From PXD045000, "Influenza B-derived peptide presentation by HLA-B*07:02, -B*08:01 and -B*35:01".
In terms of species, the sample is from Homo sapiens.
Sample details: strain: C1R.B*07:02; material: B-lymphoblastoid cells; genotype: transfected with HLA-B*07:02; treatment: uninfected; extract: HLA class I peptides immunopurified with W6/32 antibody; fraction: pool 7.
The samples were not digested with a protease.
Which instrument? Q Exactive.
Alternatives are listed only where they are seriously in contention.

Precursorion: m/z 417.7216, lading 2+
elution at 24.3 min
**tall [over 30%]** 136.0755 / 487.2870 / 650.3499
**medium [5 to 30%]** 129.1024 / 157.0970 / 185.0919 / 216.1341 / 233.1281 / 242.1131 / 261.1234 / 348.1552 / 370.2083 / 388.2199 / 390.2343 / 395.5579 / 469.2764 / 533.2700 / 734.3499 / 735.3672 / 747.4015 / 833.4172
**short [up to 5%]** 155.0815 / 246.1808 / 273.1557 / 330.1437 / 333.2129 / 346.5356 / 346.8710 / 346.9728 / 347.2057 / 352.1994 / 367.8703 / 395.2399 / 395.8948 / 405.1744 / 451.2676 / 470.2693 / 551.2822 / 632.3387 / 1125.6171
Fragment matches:
mz,ion
246.18,y2 +KV
333.21,y3 +S
390.23,y4 +G
487.29,y5 +P
650.35,y6 +Y
747.40,y7 +P
185.09,b2 +SP
348.16,b3 +Y
469.28,y5-H2O
632.34,y6-H2O
330.14,b3-H2O
157.10,a2
155.08,int(PG)
216.13,int(SK)
233.13,int(PY-CO)
242.11,int(PGS)
261.12,int(PY)
273.16,int(GSK)
370.21,int(PGSK)
405.17,int(YPGS)
136.08,imm Y
Putative IDs: {"SPYPGSKV": 0.99}
Modifications: none
Theoretical neutral mass: 833.4283 Da
Error: +0.4 ppm
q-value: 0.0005
Organism: Homo sapiens
Order taken from the database: K7-V8